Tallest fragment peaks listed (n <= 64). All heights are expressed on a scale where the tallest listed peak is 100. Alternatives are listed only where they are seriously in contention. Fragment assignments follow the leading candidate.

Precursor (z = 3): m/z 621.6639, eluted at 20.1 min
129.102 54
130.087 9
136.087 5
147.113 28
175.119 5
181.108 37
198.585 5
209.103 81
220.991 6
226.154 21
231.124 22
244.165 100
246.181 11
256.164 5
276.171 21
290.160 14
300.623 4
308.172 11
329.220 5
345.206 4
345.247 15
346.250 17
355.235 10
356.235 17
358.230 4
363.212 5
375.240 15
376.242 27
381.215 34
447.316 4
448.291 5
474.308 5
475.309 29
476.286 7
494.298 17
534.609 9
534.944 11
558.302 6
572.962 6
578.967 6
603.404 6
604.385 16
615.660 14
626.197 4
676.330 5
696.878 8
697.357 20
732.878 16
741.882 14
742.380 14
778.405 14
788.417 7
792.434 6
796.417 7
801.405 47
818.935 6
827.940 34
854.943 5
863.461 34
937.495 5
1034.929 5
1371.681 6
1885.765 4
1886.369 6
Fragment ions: y1 = 147.113, y2 = 244.165, y8 = 937.495, y12²⁺ = 696.878, y13²⁺ = 778.405, y14²⁺ = 827.940, y15²⁺ = 863.461, b2 = 209.103, b3 = 308.172, b13²⁺ = 741.882, y1-H2O = 129.102, y1-NH3 = 130.087, y2-H2O = 226.154, y3-H2O = 363.212, y14-H2O²⁺ = 818.935, y15-NH3²⁺ = 854.943, b3-H2O = 290.160, b13-H2O²⁺ = 732.878, b14-H2O²⁺ = 801.405, a2 = 181.108, p-H2O³⁺ = 615.660, b13²⁺ M+1 = 742.380
Candidates, best first:
  HAVYLARDHFGSKHPK (confidence 99%)
Modifications: none
Molecular formula: C85H127N27O21
Theoretical neutral mass: 1861.9700 Da
Error: -0.1 ppm
Source protein: Amyloid protein-binding protein 2 (APPBP2, Q92624)
Neutral mass: 1861.970 Da

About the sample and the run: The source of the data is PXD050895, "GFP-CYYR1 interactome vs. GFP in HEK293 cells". Organism(s): Homo sapiens. Experimental condition: strain: HEK293; material: cell lysate; extract: GFP-Trap affinity pull-down. Digestion of the proteins employed trypsin. Spectra were recorded on Q Exactive HF-X using HCD fragmentation.